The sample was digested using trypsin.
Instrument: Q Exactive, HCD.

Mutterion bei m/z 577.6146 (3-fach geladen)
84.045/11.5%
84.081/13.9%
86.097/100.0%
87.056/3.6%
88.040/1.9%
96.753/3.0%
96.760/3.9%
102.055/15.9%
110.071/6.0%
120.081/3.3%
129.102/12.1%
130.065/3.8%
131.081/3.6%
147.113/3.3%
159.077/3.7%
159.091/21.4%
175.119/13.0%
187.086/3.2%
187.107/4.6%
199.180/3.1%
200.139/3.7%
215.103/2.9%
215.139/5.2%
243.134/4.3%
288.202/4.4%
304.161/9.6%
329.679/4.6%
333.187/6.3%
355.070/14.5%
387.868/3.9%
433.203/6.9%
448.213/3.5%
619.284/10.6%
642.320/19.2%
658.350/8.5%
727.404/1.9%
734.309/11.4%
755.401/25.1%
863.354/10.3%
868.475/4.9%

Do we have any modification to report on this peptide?
Nope.

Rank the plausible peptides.
NLREELLEDWEER
Match probability: 99%

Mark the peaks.
175.119 is y1 +R; 304.161 is y2 +E; 433.203 is y3 +E; 619.284 is y4 +W; 734.309 is y5 +D; 863.354 is y6 +E; 642.320 is b5; 755.401 is b6 +L; 87.056 is a1; 200.139 is a2; 727.404 is a6; 215.139 is EL-CO internal; 243.134 is EL internal; 84.045 is immonium E-H2O; 86.097 is immonium L/I; 88.040 is immonium D; 102.055 is immonium E; 159.091 is immonium W